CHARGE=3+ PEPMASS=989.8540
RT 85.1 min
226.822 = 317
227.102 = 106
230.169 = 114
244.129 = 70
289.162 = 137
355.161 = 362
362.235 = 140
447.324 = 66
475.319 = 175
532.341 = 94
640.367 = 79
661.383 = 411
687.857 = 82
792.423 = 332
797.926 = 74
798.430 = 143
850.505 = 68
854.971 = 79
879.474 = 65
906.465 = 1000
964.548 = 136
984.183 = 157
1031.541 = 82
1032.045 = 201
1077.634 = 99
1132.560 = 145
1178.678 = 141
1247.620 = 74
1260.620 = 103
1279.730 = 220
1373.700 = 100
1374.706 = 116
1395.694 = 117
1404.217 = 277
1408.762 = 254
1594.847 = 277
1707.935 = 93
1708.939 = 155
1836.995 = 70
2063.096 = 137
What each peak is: 289.162 -> y2+ +NR; 850.505 -> y4+ +K[TMTpro]E; 964.548 -> y5+ +N; 1077.634 -> y6+ +L; 1178.678 -> y7+ +T; 1279.730 -> y8+ +T; 640.367 -> y8++; 1408.762 -> y9+ +E; 1594.847 -> y10+ +W; 797.926 -> y10++; 1707.935 -> y11+ +L; 1031.541 -> y14++ +PEQ; 362.235 -> b1+ +[TMTpro]-G; 475.319 -> b2+ +L; 532.341 -> b3+ +G; 661.383 -> b4+ +E; 792.423 -> b5+ +M; 906.465 -> b6+ +N; 1132.560 -> b8+ +PE; 1260.620 -> b9+ +Q; 1373.700 -> b10+ +L; 447.324 -> a2+; 984.183 -> p-NH3+++; 227.102 -> int(PE); 355.161 -> int(PEQ); 1374.706 -> b10+ M+1; 1708.939 -> y11+ M+1
Best candidate: [TMTpro]-GLGEMNPEQLWETTLNK[TMTpro]ENR [0.99]
PTMs: a TMTpro tag on the N-terminus and a TMTpro tag on K17 | Chemical formula: C116[13C]14H209N31[15N]4O41S | Calculated monoisotopic mass: 2966.5417 Da | Mass error: -0.5 ppm | Cleavages seen: 16 of 19 | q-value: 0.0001 | From protein: DNA gyrase subunit B (gyrB, Q6MRR8) | Location: 743-762 | Measured neutral mass: 2966.540 Da | Order not fixed by the main ion series: P7-E8, K17-E18, N19-R20

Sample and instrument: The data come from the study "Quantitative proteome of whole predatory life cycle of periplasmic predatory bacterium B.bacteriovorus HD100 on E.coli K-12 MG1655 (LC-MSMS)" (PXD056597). Origin (species): Bdellovibrio bacteriovorus HD100. Conditions of this sample: strain: HD100 and K-12 MG1655; material: cell pellet; genotype: wild type; medium: Ca/HEPES buffer. The protease used was trypsin. The mass spectrometer was Orbitrap Fusion Lumos.